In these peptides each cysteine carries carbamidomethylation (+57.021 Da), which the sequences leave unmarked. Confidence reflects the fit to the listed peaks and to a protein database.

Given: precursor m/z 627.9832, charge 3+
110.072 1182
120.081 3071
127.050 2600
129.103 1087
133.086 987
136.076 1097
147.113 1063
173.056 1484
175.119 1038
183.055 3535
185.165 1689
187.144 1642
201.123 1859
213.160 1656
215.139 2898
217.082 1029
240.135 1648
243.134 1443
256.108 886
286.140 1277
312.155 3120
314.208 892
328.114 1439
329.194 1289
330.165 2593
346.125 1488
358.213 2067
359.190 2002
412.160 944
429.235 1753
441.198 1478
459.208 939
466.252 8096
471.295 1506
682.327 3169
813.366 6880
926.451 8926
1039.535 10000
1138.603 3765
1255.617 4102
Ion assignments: 175.119: y1; 329.194: y3; 466.252: y4; 682.327: y6; 813.366: y7; 926.451: y8; 1039.535: y9; 1138.603: y10; 173.056: b2; 286.140: b3; 185.165: int. LV-CO; 187.144: int. TL-CO; 213.160: int. LV; 215.139: int. TL; 217.082: int. DT; 243.134: int. LE; 312.155: int. DTL-H2O; 314.208: int. TLV; 328.114: int. EDT-H2O; 330.165: int. DTL; 346.125: int. EDT; 429.235: int. DTLV; 459.208: int. LEDT; 110.072: immonium H
Suggested sequence: GDLEDTLVILMTDHGPR
Confidence in the match: 99%
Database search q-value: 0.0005

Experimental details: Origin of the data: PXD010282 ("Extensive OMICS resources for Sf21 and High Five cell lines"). Species listed for the study: Spodoptera frugiperda and Trichoplusia ni. Experimental condition: strain: Sf21; material: cells; extract: tryptic peptides, high pH reversed-phase prefractionated; method: MaxQuant Andromeda peak list, HCD FTMS. Digest: trypsin. Fragments with a clear isotope pattern were recalculated as singly charged ions.